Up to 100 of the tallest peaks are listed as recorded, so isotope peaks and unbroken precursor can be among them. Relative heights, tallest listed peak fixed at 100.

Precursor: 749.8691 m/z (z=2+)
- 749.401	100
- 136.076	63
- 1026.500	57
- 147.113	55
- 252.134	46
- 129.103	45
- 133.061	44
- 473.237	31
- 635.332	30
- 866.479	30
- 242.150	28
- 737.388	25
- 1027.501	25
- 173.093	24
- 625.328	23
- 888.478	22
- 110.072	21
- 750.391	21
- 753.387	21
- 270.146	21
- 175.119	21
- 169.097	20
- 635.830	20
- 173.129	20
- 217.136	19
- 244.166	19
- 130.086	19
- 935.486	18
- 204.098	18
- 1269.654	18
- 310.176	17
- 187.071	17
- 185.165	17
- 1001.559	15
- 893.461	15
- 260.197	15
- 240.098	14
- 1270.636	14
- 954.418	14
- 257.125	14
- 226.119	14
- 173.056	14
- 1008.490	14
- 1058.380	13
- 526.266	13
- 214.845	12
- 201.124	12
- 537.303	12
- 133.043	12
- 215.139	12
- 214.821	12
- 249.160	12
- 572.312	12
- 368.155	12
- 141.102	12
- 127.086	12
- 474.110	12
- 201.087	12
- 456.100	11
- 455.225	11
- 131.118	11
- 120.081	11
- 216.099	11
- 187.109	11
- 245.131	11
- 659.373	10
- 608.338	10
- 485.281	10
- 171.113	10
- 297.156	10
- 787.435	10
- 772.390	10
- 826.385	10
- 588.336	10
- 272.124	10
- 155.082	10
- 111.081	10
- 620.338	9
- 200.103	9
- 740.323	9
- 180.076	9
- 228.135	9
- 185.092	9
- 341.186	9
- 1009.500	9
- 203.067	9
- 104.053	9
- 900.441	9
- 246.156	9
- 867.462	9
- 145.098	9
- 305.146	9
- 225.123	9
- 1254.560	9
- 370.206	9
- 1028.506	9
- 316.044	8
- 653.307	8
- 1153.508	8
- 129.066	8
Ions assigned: [(110.072, "immonium H"), (133.043, "immonium C(cam)"), (133.061, "y(1)"), (173.129, "a(2)"), (187.071, "y(2)-17"), (201.124, "b(2)"), (204.098, "y(2)"), (270.146, "b(3)-18"), (305.146, "y(3)"), (455.225, "y(5)-18"), (473.237, "y(5)"), (526.266, "b(5)"), (625.328, "b(6)"), (753.387, "b(7)"), (866.479, "b(8)"), (1008.490, "b(9)-18"), (1009.500, "b(9)-18 M+1"), (1026.500, "b(9)"), (1027.501, "b(9) M+1"), (1028.506, "b(9) M+2")]
Matches:
1) SISTHVQLC[+57.0215]PATAN (prob. 99%)
Modifications: carbamidomethylation on C9 | Explained intensity: 24% | Source protein: Oxygen-regulated protein 1 (Rp1, P56716) | Residues: 131-144 | Cleavage: one end was not made by the enzyme | Stretches of unproven order: S1-I2, S3-H5, P10-A11

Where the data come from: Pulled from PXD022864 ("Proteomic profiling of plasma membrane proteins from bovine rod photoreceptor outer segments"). The study covers Bos taurus and Mus musculus. Protease: trypsin. How were the spectra acquired? On Q Exactive HF, using HCD.